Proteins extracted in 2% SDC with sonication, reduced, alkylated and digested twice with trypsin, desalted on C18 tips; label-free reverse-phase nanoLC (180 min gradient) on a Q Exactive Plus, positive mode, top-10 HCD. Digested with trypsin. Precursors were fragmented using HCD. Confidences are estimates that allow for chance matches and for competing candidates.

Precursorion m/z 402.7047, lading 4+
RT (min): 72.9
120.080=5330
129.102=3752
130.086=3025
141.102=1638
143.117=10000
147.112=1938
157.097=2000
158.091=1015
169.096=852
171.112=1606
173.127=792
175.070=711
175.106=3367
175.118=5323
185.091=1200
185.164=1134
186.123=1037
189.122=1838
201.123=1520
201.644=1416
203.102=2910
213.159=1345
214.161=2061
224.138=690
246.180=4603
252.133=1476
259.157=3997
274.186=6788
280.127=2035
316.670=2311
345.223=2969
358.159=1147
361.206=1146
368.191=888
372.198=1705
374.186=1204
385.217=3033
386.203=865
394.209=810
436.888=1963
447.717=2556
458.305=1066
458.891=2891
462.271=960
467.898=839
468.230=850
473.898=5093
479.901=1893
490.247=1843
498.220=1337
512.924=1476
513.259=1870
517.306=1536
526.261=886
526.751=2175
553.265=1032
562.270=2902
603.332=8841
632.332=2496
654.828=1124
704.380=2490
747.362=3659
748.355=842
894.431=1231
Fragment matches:
  120.080 immonium F
  143.117 a2
  158.091 y1-NH3
  171.112 b2
  175.118 y1
  201.644 y3(2+)
  259.157 y4(2+)
  274.186 y2
  316.670 y5(2+)
  368.191 internal EK[+57.0215]A-H2O
  374.186 y6(2+)
  386.203 internal EK[+57.0215]A
  436.888 y11(3+)
  447.717 y7(2+)
  479.901 y12(3+)
  512.924 y13(3+)
  513.259 y13(3+) 13C
  517.306 y4
  526.751 y9(2+)
  553.265 y10-H2O(2+)
  562.270 y10(2+)
  632.332 y5
  654.828 y11(2+)
  747.362 y6
  894.431 y7
Proposed sequence: AVEK[+57.0215]AGTFDDDKVR, favoured / [+57.0215]-AVEKAGTFDDDKVR, outside chance
These differ only in where the modification sits.
Observed mass: 1606.790 Da